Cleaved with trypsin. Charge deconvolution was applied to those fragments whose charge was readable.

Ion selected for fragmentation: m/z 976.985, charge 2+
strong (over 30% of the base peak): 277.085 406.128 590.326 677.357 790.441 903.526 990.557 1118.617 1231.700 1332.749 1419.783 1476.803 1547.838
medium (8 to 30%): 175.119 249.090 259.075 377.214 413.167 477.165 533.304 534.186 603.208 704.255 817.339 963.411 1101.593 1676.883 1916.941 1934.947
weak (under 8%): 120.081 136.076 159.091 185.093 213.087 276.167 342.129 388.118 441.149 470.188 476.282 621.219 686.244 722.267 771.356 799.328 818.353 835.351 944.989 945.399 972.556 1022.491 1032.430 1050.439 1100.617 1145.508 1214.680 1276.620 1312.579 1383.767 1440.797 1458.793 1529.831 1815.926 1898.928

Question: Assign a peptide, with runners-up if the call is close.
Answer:
1. M(+15.99)EEAGSTLQSLLSGGVTTR - 0.99

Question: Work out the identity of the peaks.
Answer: y1 175.119; y2 276.167; y3 377.214; y4 476.282; y5 533.304; y6 590.326; y7 677.357; y8 790.441; y9 903.526; y10 990.557; y11 1118.617; y12 1231.700; y13 1332.749; y14 1419.783; y15 1476.803; y16 1547.838; y17 1676.883; b2 277.085; b3 406.128; b4 477.165; b5 534.186; b6 621.219; b7 722.267; b8 835.351; b9 963.411; b10 1050.439; b12 1276.620; y10-H2O 972.556; y11-NH3 1101.593; y12-NH3 1214.680; y15-H2O 1458.793; y16-H2O 1529.831; b2-CH4SO 213.087; b2-H2O 259.075; b3-CH4SO 342.129; b3-H2O 388.118; b4-CH4SO 413.167; b5-CH4SO 470.188; b6-H2O 603.208; b7-H2O 704.255; b8-CH4SO 771.356; b8-H2O 817.339; b9-H2O 945.399; b10-H2O 1032.430; b11-H2O 1145.508; a2 249.090; p-CH4SO++ 944.989

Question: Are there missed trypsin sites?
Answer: There are none.

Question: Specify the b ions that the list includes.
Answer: b2, b3, b4, b5, b6, b7, b8, b9, b10 and b12.

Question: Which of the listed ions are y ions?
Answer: y1, y2, y3, y4, y5, y6, y7, y8, y9, y10, y11, y12, y13, y14, y15, y16 and y17.